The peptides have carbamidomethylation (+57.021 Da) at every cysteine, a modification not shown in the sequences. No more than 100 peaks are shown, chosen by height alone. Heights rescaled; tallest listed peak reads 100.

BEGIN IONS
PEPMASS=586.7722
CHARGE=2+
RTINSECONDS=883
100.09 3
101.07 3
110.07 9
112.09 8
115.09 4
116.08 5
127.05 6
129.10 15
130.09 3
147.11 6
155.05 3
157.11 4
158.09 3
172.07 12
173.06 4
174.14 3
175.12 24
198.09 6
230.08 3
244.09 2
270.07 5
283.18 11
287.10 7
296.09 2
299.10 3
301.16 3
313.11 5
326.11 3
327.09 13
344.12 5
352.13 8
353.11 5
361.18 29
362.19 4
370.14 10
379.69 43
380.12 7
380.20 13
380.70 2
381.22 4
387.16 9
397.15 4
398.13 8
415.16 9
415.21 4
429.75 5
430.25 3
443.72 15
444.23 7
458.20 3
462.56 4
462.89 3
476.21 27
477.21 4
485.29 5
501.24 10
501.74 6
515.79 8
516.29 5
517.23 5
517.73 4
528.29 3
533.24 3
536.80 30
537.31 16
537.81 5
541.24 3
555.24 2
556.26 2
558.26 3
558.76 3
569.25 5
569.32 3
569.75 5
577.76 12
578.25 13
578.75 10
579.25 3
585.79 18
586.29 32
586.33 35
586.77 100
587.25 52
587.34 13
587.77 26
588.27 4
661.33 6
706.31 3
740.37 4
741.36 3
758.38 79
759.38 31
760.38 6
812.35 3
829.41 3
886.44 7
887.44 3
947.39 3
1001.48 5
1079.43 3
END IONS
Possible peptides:
1. GNDGAPGKN(+0.98)GER, near certain
Elemental formula: C45H73N17O20
Bond coverage: 9 of 11
Species: Homo sapiens
Residues whose order the peaks leave open: G7-K8, G10-E11
Peak annotations:
586.77: precursor^2+
758.38: y7
379.69: y7^2+
759.38: y7 M+1
361.18: y3
476.21: y4
175.12: y1
443.72: y9^2+
380.20: y7^2+ M+1
327.09: b4-NH3
578.25: precursor-NH3^2+
172.07: b2
577.76: precursor-H2O^2+
283.18: internal PGK
578.75: precursor-NH3^2+ M+1
501.24: y10^2+
415.16: b5
387.16: a5
112.09: immonium R-NH3
398.13: b5-NH3
287.10: b3
886.44: y9
444.23: y9^2+ M+1
501.74: y10^2+ M+1
661.33: y6
760.38: y7 M+2
270.07: b3-NH3
344.12: b4
477.21: y4 M+1
173.06: internal DG
415.21: y8^2+
740.37: y7-H2O
157.11: y1-H2O
362.19: y3 M+1
397.15: b5-H2O
230.08: internal ND
326.11: b4-H2O
458.20: y4-H2O
829.41: y8
155.05: b2-NH3
579.25: precursor-NH3^2+ M+2
812.35: b9
558.26: y11^2+
741.36: y7-NH3
887.44: y9 M+1
158.09: y1-NH3
558.76: y11^2+ M+1
380.70: y7^2+ M+2
244.09: internal DGA

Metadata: The sample analysed here came from Homo sapiens. Digestion: trypsin. Frag. method: HCD.